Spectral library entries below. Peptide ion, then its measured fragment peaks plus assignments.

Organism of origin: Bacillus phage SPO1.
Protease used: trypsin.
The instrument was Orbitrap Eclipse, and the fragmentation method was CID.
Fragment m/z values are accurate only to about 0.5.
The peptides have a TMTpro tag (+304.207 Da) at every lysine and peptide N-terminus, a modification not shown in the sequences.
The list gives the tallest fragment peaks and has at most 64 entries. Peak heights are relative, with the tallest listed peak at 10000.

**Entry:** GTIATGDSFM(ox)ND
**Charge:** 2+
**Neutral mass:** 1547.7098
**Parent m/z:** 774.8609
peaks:
(756.93, 10000)
(1154.26, 4949) <b9>
(647.28, 4839) <b4>
(742.44, 4648)
(576.14, 3848) <b3>
(973.09, 3416) <y9>
(451.04, 2754)
(708.60, 2561)
(748.26, 2549) <b5>
(503.26, 2527)
(508.85, 2499)
(765.67, 2463) <prec-H2O++>
(628.88, 2385) <y5>
(502.45, 2236)
(801.00, 2213) <y7>
(508.19, 2198)
(651.08, 2119)
(748.97, 2045)
(901.88, 1958) <y8>
(739.46, 1757)
(394.99, 1754) <y3>
(757.67, 1730)
(724.92, 1527)
(919.87, 1515)
(980.26, 1470)
(1301.27, 1337) <b10>
(641.60, 1271)
(721.68, 1232)
(1098.07, 1227)
(884.94, 1224)
(694.34, 1203)
(1007.18, 1195) <b8>
(753.16, 1127)
(707.99, 1126)
(568.28, 1092)
(738.53, 1088)
(561.34, 1068)
(462.99, 1057) <b2>
(902.52, 1043)
(707.07, 971)
(658.75, 942)
(1302.41, 937) <b10 13C>
(920.44, 924) <b7>
(639.03, 912)
(743.14, 904)
(541.83, 898) <y4>
(714.98, 880)
(560.35, 871)
(903.04, 863)
(616.16, 839)
(619.23, 836) <a4>
(725.63, 812)
(520.40, 797)
(1154.99, 773)
(678.93, 771)
(549.17, 771)
(646.82, 763)
(664.02, 759)
(451.99, 755)
(784.09, 748) <y7-NH3>
(1392.12, 746)
(362.06, 744) <b1>
(709.93, 743)
(248.17, 742)
Confidence in the match: confident, 99%

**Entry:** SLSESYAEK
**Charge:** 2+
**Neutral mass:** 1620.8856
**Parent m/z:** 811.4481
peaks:
(793.29, 10000)
(779.24, 9175)
(1466.47, 8608)
(747.29, 8530)
(1461.41, 7759)
(1465.44, 7134)
(790.07, 5815)
(1464.47, 5015)
(1467.45, 4021)
(784.54, 3787)
(451.07, 3694) <y1>
(1042.29, 3521) <b7>
(802.63, 3137) <prec-H2O++>
(1462.49, 3127)
(766.42, 3015)
(721.07, 2993) <b4>
(780.33, 2888)
(392.09, 2852) <b1>
(1171.45, 2822) <b8>
(651.07, 2681) <y3>
(794.18, 2593)
(1392.41, 2510)
(901.16, 2473) <y5>
(757.97, 2346)
(801.89, 2300)
(487.99, 2296)
(1030.16, 2289) <y6>
(1463.43, 2251)
(559.18, 2241) <y7++>
(630.32, 2214)
(1460.59, 2161)
(580.08, 1874) <y2>
(505.20, 1844) <b2>
(1117.21, 1709) <y7>
(778.08, 1606)
(651.98, 1486) <y3 13C>
(1172.37, 1482) <b8 13C>
(756.85, 1357)
(591.98, 1339) <b3>
(796.97, 1333)
(748.70, 1281)
(771.22, 1273)
(847.75, 1265)
(755.82, 1226)
(698.24, 1219)
(709.57, 1201)
(776.18, 1181)
(714.21, 1173)
(1230.42, 1147) <y8>
(943.44, 1136)
(1468.41, 1134)
(305.16, 1105)
(787.94, 1079)
(548.24, 1074)
(711.27, 1008)
(775.70, 999)
(782.72, 997)
(781.77, 988)
(752.61, 978)
(575.08, 963)
(739.55, 961)
(375.16, 960)
(1061.51, 938)
(799.10, 919)
Confidence in the match: confident, 99%

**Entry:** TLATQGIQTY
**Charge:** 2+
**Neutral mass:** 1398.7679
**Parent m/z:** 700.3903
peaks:
(609.70, 10000)
(691.23, 8008)
(989.31, 3552) <b7>
(682.49, 1880)
(1117.40, 1758) <b8>
(411.14, 1649) <y3>
(495.10, 1138)
(283.03, 1004) <y2>
(559.05, 770)
(392.97, 717) <y3-H2O>
(819.14, 704) <b5>
(601.26, 652)
(438.63, 562)
(590.18, 521) <b3>
(581.06, 466) <y5>
(1118.51, 352) <b8 13C>
(600.52, 327)
(810.17, 320) <y7>
(523.67, 310)
(878.19, 282)
(990.67, 230)
(394.03, 228)
(637.53, 189)
(519.15, 186)
(881.20, 184)
(990.24, 181) <b7 13C>
(503.23, 168)
(739.99, 159)
(820.14, 154) <b5 13C>
(876.33, 148) <b6>
(547.95, 142)
(877.18, 138)
(591.11, 133) <b3 13C>
(749.96, 130)
(651.15, 129)
(709.41, 127)
(668.04, 126)
(971.26, 126)
(1244.16, 120)
(739.46, 120)
(229.97, 118)
(406.07, 114)
(375.88, 114)
(708.95, 112)
(486.52, 111)
(692.48, 111)
(587.25, 109)
(1242.34, 109)
(672.89, 107)
(527.87, 106)
(1243.23, 103)
(522.02, 103)
Confidence in the match: confident, 99%

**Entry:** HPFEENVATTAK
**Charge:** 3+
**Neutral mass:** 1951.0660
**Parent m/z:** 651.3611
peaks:
(579.22, 10000) <b7++>
(614.75, 6724) <b8++>
(742.33, 6597) <b11-H2O++>
(451.21, 6357) <y1>
(522.12, 5566) <y2>
(639.38, 5342)
(697.74, 5054)
(633.31, 4678)
(706.77, 4016)
(751.29, 3352) <b11++>
(795.24, 2964) <y5>
(623.14, 2703) <y3>
(665.19, 2568) <b9++>
(529.72, 2407) <b6++>
(715.81, 2344) <b10++>
(619.18, 2313)
(724.24, 2207) <y4>
(642.42, 1278)
(656.33, 1016) <b9-H2O++>
(321.17, 931)
(635.76, 851)
(777.27, 844) <y5-H2O>
(565.03, 774)
(718.24, 709)
(452.16, 673) <y1 13C>
(523.19, 658)
(685.07, 638)
(606.26, 626)
(303.26, 597)
(1145.33, 597)
(442.11, 588) <b1>
(1146.29, 586)
(630.21, 586)
(624.19, 579) <y3 13C>
(587.11, 573)
(602.20, 518)
(688.17, 515)
(620.07, 508)
(814.82, 508)
(450.70, 507)
(504.15, 503) <y2-H2O>
(755.73, 498) <y11++>
(472.74, 483)
(1142.16, 482)
(670.65, 480)
(593.22, 447)
(725.01, 443)
(816.12, 439)
(694.34, 436)
(404.06, 427)
(522.73, 424)
(898.73, 421)
(1147.16, 418)
(1141.37, 415)
(565.83, 410)
(605.03, 407)
(796.28, 393) <y5 13C>
(508.11, 374)
(737.29, 366)
(629.29, 364)
(636.84, 363)
(1144.40, 358)
(1143.21, 357)
(420.11, 351)
Confidence in the match: confident, 99%